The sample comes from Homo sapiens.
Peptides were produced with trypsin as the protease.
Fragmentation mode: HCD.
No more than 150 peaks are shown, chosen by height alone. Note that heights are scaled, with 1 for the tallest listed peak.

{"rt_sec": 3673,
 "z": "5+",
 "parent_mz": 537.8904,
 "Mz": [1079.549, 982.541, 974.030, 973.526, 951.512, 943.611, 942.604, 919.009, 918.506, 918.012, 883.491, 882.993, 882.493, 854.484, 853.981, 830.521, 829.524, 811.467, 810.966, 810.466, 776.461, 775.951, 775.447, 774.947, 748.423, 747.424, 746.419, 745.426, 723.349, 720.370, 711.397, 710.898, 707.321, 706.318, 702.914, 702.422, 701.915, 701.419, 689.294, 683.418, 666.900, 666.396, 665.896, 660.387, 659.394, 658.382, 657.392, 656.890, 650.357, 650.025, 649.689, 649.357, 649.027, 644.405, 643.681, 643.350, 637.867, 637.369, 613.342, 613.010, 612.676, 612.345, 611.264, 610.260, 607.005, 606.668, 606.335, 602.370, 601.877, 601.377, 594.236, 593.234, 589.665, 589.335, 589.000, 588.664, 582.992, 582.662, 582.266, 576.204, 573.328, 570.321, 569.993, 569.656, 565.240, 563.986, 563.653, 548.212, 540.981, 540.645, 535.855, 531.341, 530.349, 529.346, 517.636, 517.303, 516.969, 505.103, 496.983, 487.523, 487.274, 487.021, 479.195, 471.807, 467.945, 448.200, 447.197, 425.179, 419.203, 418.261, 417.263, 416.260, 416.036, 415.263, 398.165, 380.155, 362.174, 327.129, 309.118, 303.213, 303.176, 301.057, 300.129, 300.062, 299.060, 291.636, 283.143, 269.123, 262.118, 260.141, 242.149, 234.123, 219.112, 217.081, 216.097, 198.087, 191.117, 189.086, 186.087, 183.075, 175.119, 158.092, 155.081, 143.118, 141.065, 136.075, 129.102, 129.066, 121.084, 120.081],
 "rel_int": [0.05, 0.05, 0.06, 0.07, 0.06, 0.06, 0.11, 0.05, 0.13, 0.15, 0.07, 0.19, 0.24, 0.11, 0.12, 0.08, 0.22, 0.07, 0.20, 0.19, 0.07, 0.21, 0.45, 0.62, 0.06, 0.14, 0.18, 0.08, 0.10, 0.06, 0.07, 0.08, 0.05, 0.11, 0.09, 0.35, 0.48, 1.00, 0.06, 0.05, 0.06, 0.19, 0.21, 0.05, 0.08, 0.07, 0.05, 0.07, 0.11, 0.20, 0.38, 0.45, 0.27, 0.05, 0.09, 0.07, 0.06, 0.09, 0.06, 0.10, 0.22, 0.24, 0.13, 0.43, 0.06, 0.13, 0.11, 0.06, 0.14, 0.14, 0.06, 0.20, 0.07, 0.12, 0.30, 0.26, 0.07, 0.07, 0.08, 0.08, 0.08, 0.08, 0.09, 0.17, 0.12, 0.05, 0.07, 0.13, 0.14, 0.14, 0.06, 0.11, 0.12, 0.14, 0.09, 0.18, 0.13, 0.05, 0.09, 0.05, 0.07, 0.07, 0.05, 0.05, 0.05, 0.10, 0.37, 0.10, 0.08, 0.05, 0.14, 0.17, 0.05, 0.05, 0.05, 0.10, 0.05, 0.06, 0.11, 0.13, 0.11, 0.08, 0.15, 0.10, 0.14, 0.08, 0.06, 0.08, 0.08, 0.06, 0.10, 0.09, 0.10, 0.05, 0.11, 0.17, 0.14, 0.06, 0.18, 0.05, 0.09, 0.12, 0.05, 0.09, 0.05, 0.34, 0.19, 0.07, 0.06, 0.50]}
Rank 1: NANFYLQAGSAFAEMKIKGLLDRK, 0.99
Elemental formula: C121H193N33O34S
Calculated monoisotopic mass: 2684.4108 Da
Precursor mass error: +1.8 ppm
Bonds covered: 18 of 23
Protein: Polyunsaturated fatty acid lipoxygenase ALOX15B (ALOX15B, O15296)
Location: 181-204
Species: Homo sapiens
Ion assignments: immonium F = 120.081, immonium F iso1 = 121.084, internal-AG = 129.066, y1-18 = 129.102, immonium Y = 136.075, a2 = 158.092, b2 = 186.087, internal-AF-28 = 191.117, internal-AGS-18 = 198.087, internal-AGS = 216.097, internal-AF = 219.112, internal-NF-28 = 234.123, internal-LQ = 242.149, internal-MK = 260.141, internal-NF = 262.118, b3 = 300.129, y2 = 303.213, y7(2+) = 415.263, a4 = 419.203, internal-NFY = 425.179, b4 = 447.197, b4 iso1 = 448.200, y12(3+) = 467.945, y8(2+) = 471.807, internal-FAEM = 479.195, y13(3+) = 516.969, y13(3+) iso1 = 517.303, y13(3+) iso2 = 517.636, y9(2+) = 535.855, y14(3+) = 540.645, y14(3+) iso1 = 540.981, y15(3+) = 569.656, y15(3+) iso1 = 569.993, a5 = 582.266, y16(3+) = 588.664, y16(3+) iso1 = 589.000, y16(3+) iso2 = 589.335, y16(3+) iso3 = 589.665, b5-17 = 593.234, b5-17 iso1 = 594.236, y10(2+) = 601.377, y10(2+) iso1 = 601.877, b5 = 610.260, b5 iso1 = 611.264, y17(3+) = 612.345, y17(3+) iso1 = 612.676, y17(3+) iso2 = 613.010, y17(3+) iso3 = 613.342, y5 = 644.405, y11-18(2+) = 656.890, y11-18(2+) iso1 = 657.392, y11(2+) = 665.896, y11(2+) iso1 = 666.396, y11(2+) iso2 = 666.900, y6-18 = 683.418, b6-17 = 706.318, b6-17 iso1 = 707.321, b6 = 723.349, y13(2+) = 774.947, y13(2+) iso1 = 775.447, y13(2+) iso2 = 775.951, y14(2+) = 810.466, y14(2+) iso1 = 810.966, y14(2+) iso2 = 811.467, y7 = 829.524, y7 iso1 = 830.521, y15(2+) = 853.981, y15(2+) iso1 = 854.484, y16(2+) = 882.493, y16(2+) iso1 = 882.993, y16(2+) iso2 = 883.491, y17(2+) = 918.012, y17(2+) iso1 = 918.506, y17(2+) iso2 = 919.009, y8 = 942.604, y8 iso1 = 943.611, y18-17(2+) = 973.526, y18-17(2+) iso1 = 974.030